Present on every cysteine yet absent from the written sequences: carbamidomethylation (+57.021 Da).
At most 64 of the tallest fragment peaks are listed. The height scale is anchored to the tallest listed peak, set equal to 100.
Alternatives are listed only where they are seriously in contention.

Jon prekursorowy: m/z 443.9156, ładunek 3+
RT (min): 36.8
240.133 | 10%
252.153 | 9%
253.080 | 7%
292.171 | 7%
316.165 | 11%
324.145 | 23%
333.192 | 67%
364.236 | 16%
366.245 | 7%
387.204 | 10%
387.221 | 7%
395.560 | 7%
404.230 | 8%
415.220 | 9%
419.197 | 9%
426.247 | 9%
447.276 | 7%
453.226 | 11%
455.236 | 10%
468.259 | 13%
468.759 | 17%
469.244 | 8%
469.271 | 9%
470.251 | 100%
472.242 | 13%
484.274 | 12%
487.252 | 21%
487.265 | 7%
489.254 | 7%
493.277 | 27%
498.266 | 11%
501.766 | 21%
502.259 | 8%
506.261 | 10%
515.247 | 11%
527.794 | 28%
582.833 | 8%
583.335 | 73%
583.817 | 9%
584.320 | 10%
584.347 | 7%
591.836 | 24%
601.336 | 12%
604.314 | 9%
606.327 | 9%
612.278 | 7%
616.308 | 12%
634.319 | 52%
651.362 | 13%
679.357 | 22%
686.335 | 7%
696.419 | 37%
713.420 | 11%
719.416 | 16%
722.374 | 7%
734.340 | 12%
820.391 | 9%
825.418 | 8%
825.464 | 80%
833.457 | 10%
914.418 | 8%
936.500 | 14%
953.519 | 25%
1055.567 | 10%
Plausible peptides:
* FKTQELIHWK (prob. 50%)
* FKTQEIIHWK (prob. 50%)
Measured neutral mass: 1328.725 Da
Fragment ions for the first candidate: 292.171 = y4++, 316.165 = y2-NH3, 324.145 = internal-HW, 333.192 = y2, 364.236 = internal-LIH, 404.230 = y6-H2O++, 453.226 = y3-NH3, 468.259 = y7-H2O++, 470.251 = y3, 472.242 = internal-TQEL, 484.274 = internal-QELI, 487.252 = internal-KTQE, 487.265 = b4-H2O, 493.277 = internal-ELIH, 582.833 = y9-H2O++, 583.335 = y4, 591.836 = y9++, 606.327 = a5, 616.308 = b5-H2O, 634.319 = b5, 696.419 = y5, 825.464 = y6, 936.500 = y7-NH3, 953.519 = y7

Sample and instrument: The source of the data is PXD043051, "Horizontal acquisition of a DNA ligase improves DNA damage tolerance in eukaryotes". This one is from Adineta vaga. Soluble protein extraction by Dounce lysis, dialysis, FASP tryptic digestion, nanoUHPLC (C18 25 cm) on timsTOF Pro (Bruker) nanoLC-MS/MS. The sample: material: whole animal soluble protein extract. The peptides come from proteins digested with trypsin. The mass spectrometer used for acquisition was timsTOF Pro.